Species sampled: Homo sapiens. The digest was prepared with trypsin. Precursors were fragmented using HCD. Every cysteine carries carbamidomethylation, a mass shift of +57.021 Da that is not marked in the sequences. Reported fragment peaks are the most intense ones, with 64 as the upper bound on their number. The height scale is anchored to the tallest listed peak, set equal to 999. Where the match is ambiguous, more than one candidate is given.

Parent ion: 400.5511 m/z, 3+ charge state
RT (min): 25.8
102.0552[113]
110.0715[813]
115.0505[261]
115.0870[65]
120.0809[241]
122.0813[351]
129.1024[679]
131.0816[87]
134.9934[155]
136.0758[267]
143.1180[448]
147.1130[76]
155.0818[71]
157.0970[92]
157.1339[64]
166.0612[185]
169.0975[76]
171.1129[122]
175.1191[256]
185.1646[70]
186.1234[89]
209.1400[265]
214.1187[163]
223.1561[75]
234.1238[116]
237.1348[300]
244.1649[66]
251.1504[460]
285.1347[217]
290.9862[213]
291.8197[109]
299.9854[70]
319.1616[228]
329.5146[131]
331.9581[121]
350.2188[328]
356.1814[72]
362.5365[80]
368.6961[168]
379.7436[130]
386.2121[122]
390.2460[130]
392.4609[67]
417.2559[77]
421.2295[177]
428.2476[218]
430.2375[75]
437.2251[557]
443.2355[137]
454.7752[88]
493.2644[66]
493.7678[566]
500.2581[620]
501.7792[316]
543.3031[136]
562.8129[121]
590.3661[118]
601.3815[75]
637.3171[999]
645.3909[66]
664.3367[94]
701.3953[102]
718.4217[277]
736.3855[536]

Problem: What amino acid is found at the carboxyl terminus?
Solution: R, arginine.

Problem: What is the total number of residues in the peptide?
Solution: 12 amino acid residues.

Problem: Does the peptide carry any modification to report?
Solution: Yes, this peptide has carbamylation on the N-terminus.

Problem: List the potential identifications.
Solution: [Carbamyl]-AVLHVHGGGGPR
Est. probability: 99%
Other possibilities: n/a

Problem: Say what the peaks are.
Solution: 175.1191 = y1; 386.2121 = y4; 443.2355 = y5; 500.2581 = y6; 637.3171 = y7; 319.1616 = y7(2+); 736.3855 = y8; 368.6961 = y8(2+); 437.2251 = y9(2+); 291.8197 = y9(3+); 493.7678 = y10(2+); 329.5146 = y10(3+); 543.3031 = y11(2+); 362.5365 = y11(3+); 115.0505 = b1; 214.1187 = b2; 186.1234 = a2; 155.0818 = int(GP); 209.1400 = int(HV-CO); 223.1561 = int(LH-CO); 237.1348 = int(HV); 251.1504 = int(LH); 350.2188 = int(VLH); 110.0715 = immonium H